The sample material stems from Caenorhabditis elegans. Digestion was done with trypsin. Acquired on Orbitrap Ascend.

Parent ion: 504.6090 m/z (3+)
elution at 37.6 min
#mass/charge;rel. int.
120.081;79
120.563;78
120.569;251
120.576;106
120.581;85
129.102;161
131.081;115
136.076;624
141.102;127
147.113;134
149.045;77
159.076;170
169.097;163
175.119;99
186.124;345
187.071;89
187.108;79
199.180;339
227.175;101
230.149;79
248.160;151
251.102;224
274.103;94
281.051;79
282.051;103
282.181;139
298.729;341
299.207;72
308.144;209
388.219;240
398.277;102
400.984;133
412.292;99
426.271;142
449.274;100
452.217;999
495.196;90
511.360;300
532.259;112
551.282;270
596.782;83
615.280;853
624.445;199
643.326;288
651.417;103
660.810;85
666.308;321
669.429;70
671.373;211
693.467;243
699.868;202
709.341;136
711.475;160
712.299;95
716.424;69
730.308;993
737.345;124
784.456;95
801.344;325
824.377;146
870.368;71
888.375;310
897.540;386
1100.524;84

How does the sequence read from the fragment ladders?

The 3+ precursor ion, m/z 504.6090, has neutral mass 1510.805 Da.

y series | from C-terminus | start H2O + H+ (19.018):
y1 147.113: +128.095 = K
y2 248.160: +101.047 = T
y4 452.217: +204.057 = perhaps G + M(+15.99) (order unknown)
y5 615.280: +163.063 = Y
y6 730.308: +115.028 = D
y7 801.344: +71.036 = A
y8 888.375: +87.031 = S
y10 1100.524: +212.149 = perhaps L/I + V (order unknown)
From the last y ion to the whole peptide (MH+): 411.29 = an unresolved gap

b series read N-terminus first; origin at a proton (1.007):
b2 227.175: +226.168 = perhaps L/I + L/I
b3 412.292: +185.117 = K(+57.02)
b4 511.360: +99.068 = V
b5 624.445: +113.085 = L/I
b6 711.475: +87.030 = S
b? 897.540: +186.065 = perhaps W, or A + D, or E + G (order unknown)

What the steps support is <226.168>K(cam)VLSADY<204.057>TK; they leave the rest open. L stands for leucine or isoleucine, which have the same mass.

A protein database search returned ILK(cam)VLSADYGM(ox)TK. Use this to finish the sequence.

IL accounts for the 226.168 gap (calc. 226.168).
GM(ox) accounts for the 204.057 gap (calc. 204.057).
Its calculated mass is 1510.807 Da, and the precursor gives 1510.805.

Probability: 0.90
Assigned peaks: y1 147.11, y2 248.16, y4 452.22, y5 615.28, y5++ 308.14, y6 730.31, y7 801.34, y8 888.38, y10 1100.52, y11++ 643.33, y12++ 699.87, b2 227.18, b3 412.29, b4 511.36, b5 624.45, b6 711.48, b8 897.54, b8++ 449.27, y1-H2O 129.10, y2-H2O 230.15, y4-CH4SO 388.22, y5-CH4SO 551.28, y6-CH4SO 666.31, y6-H2O 712.30, y7-CH4SO 737.35, y8-CH4SO 824.38, y8-H2O 870.37, b6-H2O 693.47, a2 199.18, int. SA-CO 131.08, int. SA 159.08, int. AD 187.07, int. SAD 274.10, int. LK(cam) 299.21, int. LK(cam)V 398.28, imm. Y 136.08